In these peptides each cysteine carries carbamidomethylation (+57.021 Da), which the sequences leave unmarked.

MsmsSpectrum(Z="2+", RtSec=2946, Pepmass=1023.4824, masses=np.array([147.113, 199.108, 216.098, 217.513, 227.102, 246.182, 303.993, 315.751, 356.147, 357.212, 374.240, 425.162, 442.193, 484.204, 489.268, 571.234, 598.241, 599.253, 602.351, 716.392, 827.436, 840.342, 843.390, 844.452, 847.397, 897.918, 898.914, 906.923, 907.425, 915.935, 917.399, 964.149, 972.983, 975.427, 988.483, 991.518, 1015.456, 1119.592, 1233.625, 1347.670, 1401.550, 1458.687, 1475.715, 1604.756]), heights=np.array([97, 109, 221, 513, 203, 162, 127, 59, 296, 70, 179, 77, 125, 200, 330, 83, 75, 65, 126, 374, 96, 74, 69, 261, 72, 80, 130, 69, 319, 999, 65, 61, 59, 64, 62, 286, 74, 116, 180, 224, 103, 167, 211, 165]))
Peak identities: [(147.113, "y1 +K"), (246.182, "y2 +V"), (374.240, "y3 +Q"), (489.268, "y4 +D"), (602.351, "y5 +L"), (716.392, "y6 +N"), (844.452, "y7 +Q"), (991.518, "y8 +F"), (1119.592, "y9 +Q"), (1233.625, "y10 +N"), (1347.670, "y11 +N"), (1475.715, "y12 +Q"), (1604.756, "y13 +E"), (915.935, "y15^2 +PE"), (216.098, "b2 +TN"), (442.193, "b4 +PE"), (571.234, "b5 +E"), (357.212, "y3-NH3"), (1458.687, "y12-NH3"), (906.923, "y15-H2O^2"), (907.425, "y15-NH3^2"), (425.162, "b4-NH3"), (199.108, "PE-CO internal"), (227.102, "PE internal"), (356.147, "PEE internal"), (484.204, "PEEQ internal")]
Proposed sequence: TNPEEQNNQFQNLDQVK
How sure: 99%
PTMs: none
Calculated monoisotopic mass: 2044.9450 Da
Mass error: +2.6 ppm
Share of listed intensity explained: 75%
Backbone bonds with an ion: 14 of 16
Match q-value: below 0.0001
Precursor neutral mass: 2044.950 Da

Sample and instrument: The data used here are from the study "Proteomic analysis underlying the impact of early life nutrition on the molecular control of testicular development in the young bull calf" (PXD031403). Origin (species): Bos taurus. Experimental condition: material: testes parenchyma. The sample was digested using trypsin. Which instrument and fragmentation? Q Exactive and HCD.